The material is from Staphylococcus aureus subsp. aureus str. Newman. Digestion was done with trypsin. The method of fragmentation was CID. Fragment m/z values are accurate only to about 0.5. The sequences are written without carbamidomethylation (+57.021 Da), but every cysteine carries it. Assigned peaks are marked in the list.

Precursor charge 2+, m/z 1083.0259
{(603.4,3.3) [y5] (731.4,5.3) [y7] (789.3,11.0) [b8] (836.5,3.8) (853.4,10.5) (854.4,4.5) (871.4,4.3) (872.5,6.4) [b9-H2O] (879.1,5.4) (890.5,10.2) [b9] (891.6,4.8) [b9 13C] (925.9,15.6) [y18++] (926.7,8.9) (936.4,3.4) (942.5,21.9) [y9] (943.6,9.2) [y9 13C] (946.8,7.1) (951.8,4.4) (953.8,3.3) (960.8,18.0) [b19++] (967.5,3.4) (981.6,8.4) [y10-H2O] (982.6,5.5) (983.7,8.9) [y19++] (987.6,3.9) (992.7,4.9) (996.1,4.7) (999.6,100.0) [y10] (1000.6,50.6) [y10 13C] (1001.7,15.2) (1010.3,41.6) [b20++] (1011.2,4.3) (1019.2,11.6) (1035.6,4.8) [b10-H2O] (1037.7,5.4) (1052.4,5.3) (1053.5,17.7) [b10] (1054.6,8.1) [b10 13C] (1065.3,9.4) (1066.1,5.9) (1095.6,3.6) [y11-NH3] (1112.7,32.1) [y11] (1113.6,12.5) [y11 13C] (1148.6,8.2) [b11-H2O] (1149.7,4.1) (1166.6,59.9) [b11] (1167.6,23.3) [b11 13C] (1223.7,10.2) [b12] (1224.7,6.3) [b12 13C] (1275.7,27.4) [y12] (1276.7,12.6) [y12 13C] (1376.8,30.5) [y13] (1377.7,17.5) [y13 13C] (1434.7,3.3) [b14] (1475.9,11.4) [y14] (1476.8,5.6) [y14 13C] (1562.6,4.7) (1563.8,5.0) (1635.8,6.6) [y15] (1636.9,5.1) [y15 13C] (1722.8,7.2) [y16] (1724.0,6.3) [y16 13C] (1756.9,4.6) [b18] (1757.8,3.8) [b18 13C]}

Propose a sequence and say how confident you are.
* AKDGASCVTYIGPNGAGHYVK, 99%

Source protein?
6-phosphogluconate dehydrogenase, decarboxylating (gnd, Q931R3), residues 162 to 182.

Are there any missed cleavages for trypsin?
1 altogether: after K2.